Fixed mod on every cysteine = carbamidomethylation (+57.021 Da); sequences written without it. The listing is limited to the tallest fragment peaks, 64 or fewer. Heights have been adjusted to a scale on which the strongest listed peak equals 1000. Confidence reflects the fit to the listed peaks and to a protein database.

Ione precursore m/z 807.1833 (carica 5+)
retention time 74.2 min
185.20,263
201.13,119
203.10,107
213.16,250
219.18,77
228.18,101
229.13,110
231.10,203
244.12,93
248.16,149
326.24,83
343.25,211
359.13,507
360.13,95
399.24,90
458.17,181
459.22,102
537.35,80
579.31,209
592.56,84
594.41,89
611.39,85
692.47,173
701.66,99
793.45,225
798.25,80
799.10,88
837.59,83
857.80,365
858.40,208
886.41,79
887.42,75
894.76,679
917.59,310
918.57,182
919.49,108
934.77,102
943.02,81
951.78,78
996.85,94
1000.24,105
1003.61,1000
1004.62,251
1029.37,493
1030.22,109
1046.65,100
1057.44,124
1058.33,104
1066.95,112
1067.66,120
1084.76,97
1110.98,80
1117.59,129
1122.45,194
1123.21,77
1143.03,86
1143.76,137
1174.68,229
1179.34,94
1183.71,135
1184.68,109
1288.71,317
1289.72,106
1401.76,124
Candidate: DDQVFPMN(deam)PPKYDKIEDMAMMTHLHEPAVLYNLK
How sure: outside chance
Runners-up: DDQVFPMNPPKYDKIEDMAMMTHLHEPAVLYNLK via the M+1 peak, outside chance
Neutral mass: 4030.880 Da
Assigned peaks, assuming the first:
185.20,263 (?)
201.13,119 (?)
203.10,107 (a2)
213.16,250 (b2-H2O)
219.18,77 (?)
228.18,101 (?)
229.13,110 (?)
231.10,203 (b2)
244.12,93 (?)
248.16,149 (?)
326.24,83 (?)
343.25,211 (?)
359.13,507 (b3)
360.13,95 (b3 iso1)
399.24,90 (?)
458.17,181 (b4)
459.22,102 (?)
537.35,80 (y4)
579.31,209 (?)
592.56,84 (y10++)
594.41,89 (?)
611.39,85 (?)
692.47,173 (?)
701.66,99 (?)
793.45,225 (?)
798.25,80 (?)
799.10,88 (?)
837.59,83 (?)
857.80,365 (?)
858.40,208 (?)
886.41,79 (b15-H2O++)
887.42,75 (?)
894.76,679 (?)
917.59,310 (y8)
918.57,182 (y8 iso1)
919.49,108 (?)
934.77,102 (y16++)
943.02,81 (?)
951.78,78 (?)
996.85,94 (?)
1000.24,105 (y17++)
1003.61,1000 (?)
1004.62,251 (?)
1029.37,493 (?)
1030.22,109 (?)
1046.65,100 (y9)
1057.44,124 (y18++)
1058.33,104 (?)
1066.95,112 (?)
1067.66,120 (?)
1084.76,97 (?)
1110.98,80 (y28+++)
1117.59,129 (?)
1122.45,194 (?)
1123.21,77 (?)
1143.03,86 (?)
1143.76,137 (?)
1174.68,229 (?)
1179.34,94 (?)
1183.71,135 (y10)
1184.68,109 (y10 iso1)
1288.71,317 (?)
1289.72,106 (?)
1401.76,124 (?)

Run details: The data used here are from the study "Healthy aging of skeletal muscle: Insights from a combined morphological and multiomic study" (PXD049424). This sample is of Homo sapiens origin. Sample details: material: skeletal muscle biopsy; clinical group: healthy (no neuromuscular disorder); extract: whole tissue protein lysate, tryptic digest. Protease used: trypsin. Which instrument and fragmentation? Orbitrap Fusion Lumos and HCD. MS2 resolution: low (0.5 m/z tolerance).